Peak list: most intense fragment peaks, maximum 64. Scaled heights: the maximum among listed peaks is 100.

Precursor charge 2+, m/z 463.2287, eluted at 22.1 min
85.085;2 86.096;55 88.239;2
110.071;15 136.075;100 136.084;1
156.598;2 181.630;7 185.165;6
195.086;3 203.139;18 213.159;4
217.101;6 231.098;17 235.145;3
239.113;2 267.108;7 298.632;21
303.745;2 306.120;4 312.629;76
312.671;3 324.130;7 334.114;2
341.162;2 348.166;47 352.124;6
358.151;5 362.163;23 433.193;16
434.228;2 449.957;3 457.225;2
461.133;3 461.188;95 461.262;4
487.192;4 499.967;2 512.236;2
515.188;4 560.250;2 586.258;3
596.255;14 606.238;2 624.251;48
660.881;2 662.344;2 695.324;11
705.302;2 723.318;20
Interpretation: HEGHYVIA [0.90]
Monoisotopic mass: 924.4454 Da; Precursor error: -2.7 ppm; Backbone bonds with an ion: 5 of 7; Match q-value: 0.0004; Protein's organism: Arabidopsis thaliana; Neutral mass: 924.443 Da; Specificity: one end was not made by the enzyme; Order taken from the database: H1-E2, I7-A8
Assigned peaks:
y2: 203.139
b2: 267.108
b3: 324.130
b4: 461.188
b4++: 231.098
b5: 624.251
b5++: 312.629
b6: 723.318
b6++: 362.163
b3-H2O: 306.120
b5-H2O: 606.238
b6-H2O: 705.302
a2: 239.113
a4: 433.193
a5: 596.255
a6: 695.324
internal VI-CO: 185.165
internal GH: 195.086
internal VI: 213.159
internal GHY: 358.151
internal EGHY: 487.192
immonium L/I: 86.096
immonium H: 110.071
immonium Y: 136.075

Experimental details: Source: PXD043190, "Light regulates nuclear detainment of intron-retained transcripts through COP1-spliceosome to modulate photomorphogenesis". Sampled organism(s): Arabidopsis thaliana. Sample conditions: genotype: DCS2 overexpression (YFP tag); treatment: immunoprecipitation bait DCS2 (YFP tag). Digest: trypsin. Instrument = Orbitrap Fusion; fragmentation = HCD.